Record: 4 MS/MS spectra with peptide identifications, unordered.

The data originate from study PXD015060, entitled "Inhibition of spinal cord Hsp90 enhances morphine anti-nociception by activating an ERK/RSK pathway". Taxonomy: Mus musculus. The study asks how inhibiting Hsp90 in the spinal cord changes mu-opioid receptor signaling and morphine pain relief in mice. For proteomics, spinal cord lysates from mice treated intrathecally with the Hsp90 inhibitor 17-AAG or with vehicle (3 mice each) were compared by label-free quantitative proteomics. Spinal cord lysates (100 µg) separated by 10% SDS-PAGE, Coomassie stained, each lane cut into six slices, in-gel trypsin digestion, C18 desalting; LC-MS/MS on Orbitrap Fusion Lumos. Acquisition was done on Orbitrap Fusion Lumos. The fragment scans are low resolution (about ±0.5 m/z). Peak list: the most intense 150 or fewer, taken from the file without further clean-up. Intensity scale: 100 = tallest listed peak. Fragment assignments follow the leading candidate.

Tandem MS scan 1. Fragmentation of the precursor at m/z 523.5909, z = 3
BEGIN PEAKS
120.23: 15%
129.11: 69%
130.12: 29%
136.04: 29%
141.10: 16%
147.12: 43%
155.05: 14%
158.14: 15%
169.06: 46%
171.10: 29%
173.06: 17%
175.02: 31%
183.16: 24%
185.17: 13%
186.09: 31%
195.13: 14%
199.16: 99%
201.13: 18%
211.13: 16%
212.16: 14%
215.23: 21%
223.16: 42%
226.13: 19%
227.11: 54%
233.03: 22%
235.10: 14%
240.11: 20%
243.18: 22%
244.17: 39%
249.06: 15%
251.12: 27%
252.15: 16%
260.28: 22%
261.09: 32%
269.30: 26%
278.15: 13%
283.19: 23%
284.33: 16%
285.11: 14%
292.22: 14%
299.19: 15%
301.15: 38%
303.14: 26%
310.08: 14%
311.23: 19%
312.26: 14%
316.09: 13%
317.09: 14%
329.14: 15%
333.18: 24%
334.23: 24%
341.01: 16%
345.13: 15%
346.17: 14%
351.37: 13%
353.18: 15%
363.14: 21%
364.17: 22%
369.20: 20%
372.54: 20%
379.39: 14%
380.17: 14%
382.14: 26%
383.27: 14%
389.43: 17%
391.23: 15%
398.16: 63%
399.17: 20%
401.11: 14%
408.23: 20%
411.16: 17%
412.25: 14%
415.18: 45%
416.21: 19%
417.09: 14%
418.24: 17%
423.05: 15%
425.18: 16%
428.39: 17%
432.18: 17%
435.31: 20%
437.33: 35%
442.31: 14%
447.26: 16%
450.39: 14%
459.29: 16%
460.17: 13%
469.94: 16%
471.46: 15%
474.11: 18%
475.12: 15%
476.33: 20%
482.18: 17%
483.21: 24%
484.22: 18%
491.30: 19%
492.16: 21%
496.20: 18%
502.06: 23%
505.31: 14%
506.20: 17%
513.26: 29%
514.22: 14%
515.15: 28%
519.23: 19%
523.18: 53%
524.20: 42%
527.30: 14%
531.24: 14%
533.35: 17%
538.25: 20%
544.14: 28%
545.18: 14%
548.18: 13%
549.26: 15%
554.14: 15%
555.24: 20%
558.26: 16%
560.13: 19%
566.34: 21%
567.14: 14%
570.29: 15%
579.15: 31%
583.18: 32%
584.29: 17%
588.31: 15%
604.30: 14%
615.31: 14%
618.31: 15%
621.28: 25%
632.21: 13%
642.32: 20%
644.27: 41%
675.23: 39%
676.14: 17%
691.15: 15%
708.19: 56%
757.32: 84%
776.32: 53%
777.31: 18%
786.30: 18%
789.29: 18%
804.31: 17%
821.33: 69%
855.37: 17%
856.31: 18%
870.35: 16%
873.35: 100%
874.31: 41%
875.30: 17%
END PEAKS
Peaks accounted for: 147.12 = y1 | 244.17 = y2 | 301.15 = y3 | 415.18 = y4 | 544.14 = y5 | 675.23 = y6 | 776.32 = y7 | 873.35 = y8 | 437.33 = y8++ | 186.09 = b2 | 333.18 = b3 | 583.18 = b5 | 513.26 = b9++ | 129.11 = y1-H2O | 169.06 = b2-NH3 | 676.14 = y6 iso1 | 777.31 = y7 iso1 | 874.31 = y8 iso1
Proposed sequence: GQM(+15.99)LHIPTMENGPK, 99%

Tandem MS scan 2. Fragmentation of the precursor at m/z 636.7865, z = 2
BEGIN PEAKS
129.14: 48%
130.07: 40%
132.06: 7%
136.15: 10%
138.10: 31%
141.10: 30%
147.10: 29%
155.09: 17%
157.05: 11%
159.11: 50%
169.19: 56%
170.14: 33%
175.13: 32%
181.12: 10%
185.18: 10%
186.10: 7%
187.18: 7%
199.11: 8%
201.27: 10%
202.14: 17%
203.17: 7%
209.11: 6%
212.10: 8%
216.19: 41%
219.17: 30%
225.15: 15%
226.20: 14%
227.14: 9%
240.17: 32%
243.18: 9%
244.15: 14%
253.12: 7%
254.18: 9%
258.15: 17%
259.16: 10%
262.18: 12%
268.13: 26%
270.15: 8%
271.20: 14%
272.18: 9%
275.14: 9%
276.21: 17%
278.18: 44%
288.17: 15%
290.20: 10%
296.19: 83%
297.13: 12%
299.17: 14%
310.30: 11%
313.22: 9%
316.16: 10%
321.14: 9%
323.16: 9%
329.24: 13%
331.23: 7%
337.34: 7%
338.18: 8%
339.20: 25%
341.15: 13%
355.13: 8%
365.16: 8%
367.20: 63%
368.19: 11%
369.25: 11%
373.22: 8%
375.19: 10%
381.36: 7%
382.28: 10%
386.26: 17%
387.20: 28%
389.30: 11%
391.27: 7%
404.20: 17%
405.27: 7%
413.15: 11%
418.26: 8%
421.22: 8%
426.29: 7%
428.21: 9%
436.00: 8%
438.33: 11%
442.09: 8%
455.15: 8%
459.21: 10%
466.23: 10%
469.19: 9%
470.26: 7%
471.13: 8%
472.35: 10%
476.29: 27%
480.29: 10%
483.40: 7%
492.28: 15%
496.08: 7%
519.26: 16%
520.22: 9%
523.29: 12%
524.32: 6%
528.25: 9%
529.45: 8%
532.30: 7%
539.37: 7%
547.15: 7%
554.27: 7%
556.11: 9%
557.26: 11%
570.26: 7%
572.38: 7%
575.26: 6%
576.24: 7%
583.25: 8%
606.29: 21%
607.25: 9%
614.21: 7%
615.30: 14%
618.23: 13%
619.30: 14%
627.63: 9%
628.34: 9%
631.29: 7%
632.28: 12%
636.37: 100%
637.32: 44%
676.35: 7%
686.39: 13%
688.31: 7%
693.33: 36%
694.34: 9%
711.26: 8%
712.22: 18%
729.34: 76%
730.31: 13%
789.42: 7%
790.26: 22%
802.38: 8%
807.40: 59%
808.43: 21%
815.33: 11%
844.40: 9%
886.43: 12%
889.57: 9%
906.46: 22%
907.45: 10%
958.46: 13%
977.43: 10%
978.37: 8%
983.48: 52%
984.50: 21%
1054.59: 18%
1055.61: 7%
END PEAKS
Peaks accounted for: 147.10 = y1 | 276.21 = y2 | 404.20 = y3 | 519.26 = y4 | 606.29 = y5 | 693.33 = y6 | 807.40 = y7 | 906.46 = y8 | 977.43 = y9 | 199.11 = b2 | 296.19 = b3 | 367.20 = b4 | 466.23 = b5 | 129.14 = y1-H2O | 258.15 = y2-H2O | 386.26 = y3-H2O | 181.12 = b2-H2O | 278.18 = b3-H2O | 268.13 = a3 | 339.20 = a4 | 368.19 = b4 iso1 | 405.27 = y3 iso1 | 607.25 = y5 iso1 | 694.34 = y6 iso1 | 808.43 = y7 iso1 | 907.45 = y8 iso1
Proposed sequence: (-17.03)-QSPAVNSSDQEK, 99%

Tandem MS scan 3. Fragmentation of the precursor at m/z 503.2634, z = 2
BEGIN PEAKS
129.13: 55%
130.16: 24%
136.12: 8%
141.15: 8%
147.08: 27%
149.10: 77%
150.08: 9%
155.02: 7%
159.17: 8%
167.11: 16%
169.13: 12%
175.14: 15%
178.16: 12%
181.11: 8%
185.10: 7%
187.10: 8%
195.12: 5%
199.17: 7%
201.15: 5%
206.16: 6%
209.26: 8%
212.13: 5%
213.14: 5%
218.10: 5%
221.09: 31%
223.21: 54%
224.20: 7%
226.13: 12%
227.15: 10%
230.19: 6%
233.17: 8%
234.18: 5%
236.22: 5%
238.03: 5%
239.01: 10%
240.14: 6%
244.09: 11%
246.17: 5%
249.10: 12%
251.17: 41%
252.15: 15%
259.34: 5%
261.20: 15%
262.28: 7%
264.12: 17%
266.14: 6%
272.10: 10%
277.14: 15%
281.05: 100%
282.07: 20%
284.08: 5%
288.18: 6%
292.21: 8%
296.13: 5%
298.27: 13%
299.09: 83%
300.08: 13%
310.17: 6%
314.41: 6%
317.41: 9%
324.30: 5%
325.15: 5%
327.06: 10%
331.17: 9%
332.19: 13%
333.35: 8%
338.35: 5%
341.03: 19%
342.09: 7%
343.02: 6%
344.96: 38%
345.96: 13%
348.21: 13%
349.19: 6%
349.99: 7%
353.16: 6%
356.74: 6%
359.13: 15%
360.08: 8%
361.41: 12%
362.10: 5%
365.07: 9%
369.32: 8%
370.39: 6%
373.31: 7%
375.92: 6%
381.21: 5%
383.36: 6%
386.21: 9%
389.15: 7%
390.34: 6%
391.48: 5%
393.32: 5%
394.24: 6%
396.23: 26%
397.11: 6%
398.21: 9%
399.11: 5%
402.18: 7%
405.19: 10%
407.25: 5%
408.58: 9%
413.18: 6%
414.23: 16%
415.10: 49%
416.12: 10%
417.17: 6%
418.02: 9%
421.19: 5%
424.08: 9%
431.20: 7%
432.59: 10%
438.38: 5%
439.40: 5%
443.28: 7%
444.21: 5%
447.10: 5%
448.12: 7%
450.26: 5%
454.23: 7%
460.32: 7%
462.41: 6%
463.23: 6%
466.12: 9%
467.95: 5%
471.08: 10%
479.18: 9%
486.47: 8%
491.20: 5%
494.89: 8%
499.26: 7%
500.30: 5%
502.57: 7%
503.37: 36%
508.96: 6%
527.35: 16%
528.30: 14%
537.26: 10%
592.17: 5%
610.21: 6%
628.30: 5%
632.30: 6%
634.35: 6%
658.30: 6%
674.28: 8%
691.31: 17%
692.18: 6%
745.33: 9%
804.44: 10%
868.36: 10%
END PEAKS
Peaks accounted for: 147.08 = y1 | 261.20 = y2 | 332.19 = y3 | 479.18 = y4 | 868.36 = y7 | 251.17 = b2 | 414.23 = b3 | 527.35 = b4 | 674.28 = b5 | 745.33 = b6 | 129.13 = y1-H2O | 233.17 = b2-H2O | 396.23 = b3-H2O | 223.21 = a2 | 386.21 = a3 | 136.12 = immonium Y | 397.11 = b3-H2O iso1
Proposed sequence: HLYLM(+15.99)ANK, 99%

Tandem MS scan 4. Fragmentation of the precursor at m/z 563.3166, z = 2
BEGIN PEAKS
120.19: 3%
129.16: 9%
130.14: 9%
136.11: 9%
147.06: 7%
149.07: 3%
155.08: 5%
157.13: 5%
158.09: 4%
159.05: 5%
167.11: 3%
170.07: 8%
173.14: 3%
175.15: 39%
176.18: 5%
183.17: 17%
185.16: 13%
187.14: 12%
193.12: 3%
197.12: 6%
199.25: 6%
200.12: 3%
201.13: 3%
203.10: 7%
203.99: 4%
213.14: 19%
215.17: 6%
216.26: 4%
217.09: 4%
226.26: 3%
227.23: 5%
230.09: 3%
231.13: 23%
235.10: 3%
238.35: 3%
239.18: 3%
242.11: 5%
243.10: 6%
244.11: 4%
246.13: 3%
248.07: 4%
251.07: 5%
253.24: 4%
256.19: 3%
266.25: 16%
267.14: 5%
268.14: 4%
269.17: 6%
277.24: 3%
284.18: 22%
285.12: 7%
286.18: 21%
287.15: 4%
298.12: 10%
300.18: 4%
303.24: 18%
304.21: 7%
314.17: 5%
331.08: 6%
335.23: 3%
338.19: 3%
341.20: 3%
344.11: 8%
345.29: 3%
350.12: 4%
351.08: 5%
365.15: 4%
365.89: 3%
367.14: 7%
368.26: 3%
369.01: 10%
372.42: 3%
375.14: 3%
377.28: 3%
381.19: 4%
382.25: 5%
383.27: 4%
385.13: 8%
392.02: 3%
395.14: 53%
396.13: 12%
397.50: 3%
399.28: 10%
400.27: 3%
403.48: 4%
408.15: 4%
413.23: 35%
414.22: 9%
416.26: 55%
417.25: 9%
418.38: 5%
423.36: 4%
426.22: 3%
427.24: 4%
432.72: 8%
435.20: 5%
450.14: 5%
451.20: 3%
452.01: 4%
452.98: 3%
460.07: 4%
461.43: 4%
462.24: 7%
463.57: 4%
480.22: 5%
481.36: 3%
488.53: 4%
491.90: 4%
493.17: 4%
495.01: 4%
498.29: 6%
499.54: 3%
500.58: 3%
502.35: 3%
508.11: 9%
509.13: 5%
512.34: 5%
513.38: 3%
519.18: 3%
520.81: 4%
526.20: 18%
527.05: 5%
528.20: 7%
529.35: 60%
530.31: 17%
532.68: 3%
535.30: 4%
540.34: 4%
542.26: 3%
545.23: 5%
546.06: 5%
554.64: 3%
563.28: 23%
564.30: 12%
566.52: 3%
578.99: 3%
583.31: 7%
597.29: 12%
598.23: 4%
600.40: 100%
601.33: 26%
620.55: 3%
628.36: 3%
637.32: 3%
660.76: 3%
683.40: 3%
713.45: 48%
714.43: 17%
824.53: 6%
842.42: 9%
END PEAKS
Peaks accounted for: 175.15 = y1 | 303.24 = y2 | 416.26 = y3 | 529.35 = y4 | 600.40 = y5 | 713.45 = y6 | 842.42 = y7 | 183.17 = b2 | 284.18 = b3 | 413.23 = b4 | 526.20 = b5 | 597.29 = b6 | 286.18 = y2-NH3 | 399.28 = y3-NH3 | 824.53 = y7-H2O | 395.14 = b4-H2O | 155.08 = a2 | 256.19 = a3 | 508.11 = y9++ or b5-H2O | 400.27 = y3-NH3 iso1 | 414.22 = b4 iso1 | 417.25 = y3 iso1 | 527.05 = b5 iso1 | 530.31 = y4 iso1 | 598.23 = b6 iso1 | 601.33 = y5 iso1 | 714.43 = y6 iso1
Proposed sequence: (-17.03)-QATELALLQR, 99%